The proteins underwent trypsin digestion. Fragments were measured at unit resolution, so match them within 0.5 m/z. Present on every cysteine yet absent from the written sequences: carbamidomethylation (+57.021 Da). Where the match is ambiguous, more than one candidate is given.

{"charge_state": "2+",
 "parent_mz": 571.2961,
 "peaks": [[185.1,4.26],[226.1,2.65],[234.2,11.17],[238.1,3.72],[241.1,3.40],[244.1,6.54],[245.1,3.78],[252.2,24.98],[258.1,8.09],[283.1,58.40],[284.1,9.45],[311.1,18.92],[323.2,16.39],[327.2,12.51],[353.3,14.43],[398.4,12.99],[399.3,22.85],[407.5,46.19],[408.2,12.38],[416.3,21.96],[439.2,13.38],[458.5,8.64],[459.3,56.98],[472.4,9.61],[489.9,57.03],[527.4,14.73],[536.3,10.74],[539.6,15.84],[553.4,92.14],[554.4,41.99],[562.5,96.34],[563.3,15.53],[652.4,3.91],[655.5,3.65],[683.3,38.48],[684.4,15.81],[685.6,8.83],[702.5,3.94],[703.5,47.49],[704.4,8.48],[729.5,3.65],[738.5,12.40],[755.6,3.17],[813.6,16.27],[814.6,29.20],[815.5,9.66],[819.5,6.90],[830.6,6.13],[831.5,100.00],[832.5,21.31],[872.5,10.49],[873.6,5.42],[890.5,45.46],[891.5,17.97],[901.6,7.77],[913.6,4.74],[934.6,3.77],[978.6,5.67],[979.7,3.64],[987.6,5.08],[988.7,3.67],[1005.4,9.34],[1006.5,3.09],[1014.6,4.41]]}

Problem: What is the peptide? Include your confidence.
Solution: YFQEDK[+8.0142]APK[+8.0142], 0.99

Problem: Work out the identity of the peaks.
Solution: {"252.2": "y2", "323.2": "y3", "459.3": "y4", "703.5": "y6", "831.5": "y7", "416.3": "y7++", "978.6": "y8", "489.9": "y8++", "311.1": "b2", "439.2": "b3", "683.3": "b5", "819.5": "b6", "890.5": "b7", "987.6": "b8", "234.2": "y2-H2O", "872.5": "b7-H2O", "283.1": "a2", "562.5": "precursor-H2O++", "684.4": "b5 isotope", "704.4": "y6 isotope", "832.5": "y7 isotope", "873.6": "b7-H2O isotope", "891.5": "b7 isotope", "979.7": "y8 isotope", "988.7": "b8 isotope"}